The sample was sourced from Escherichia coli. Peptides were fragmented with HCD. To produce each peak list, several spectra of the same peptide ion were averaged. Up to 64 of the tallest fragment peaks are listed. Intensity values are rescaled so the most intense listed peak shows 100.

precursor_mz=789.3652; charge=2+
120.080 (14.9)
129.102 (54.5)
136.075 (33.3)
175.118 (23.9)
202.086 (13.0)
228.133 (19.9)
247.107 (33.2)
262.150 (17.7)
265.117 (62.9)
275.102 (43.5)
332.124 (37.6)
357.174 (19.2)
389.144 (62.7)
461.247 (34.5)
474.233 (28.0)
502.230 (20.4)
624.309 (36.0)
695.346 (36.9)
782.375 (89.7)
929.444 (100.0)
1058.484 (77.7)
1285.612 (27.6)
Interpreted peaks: [(120.080, "immonium F"), (136.075, "immonium Y"), (175.118, "y1"), (228.133, "internal-GGL"), (262.150, "y2"), (265.117, "a2"), (275.102, "b2-H2O"), (332.124, "b3-H2O"), (357.174, "internal-GGLE"), (389.144, "b4-H2O"), (461.247, "y4"), (502.230, "b5-H2O"), (624.309, "y5"), (695.346, "y6"), (782.375, "y7"), (929.444, "y8"), (1058.484, "y9"), (1285.612, "y12")]
Proposed sequence: EYGGLEFSAYAQSR (confident, 99%)
PTMs: none; Theoretical neutral mass: 1576.7158 Da; Backbone bonds with an ion: 9 of 13; Protein match: Acyl-coenzyme A dehydrogenase (fadE, Q47146); Protein positions: 172-185; Organism: Escherichia coli; Order not fixed by the main ion series: E1-Y2, G3-L5, A11-Q12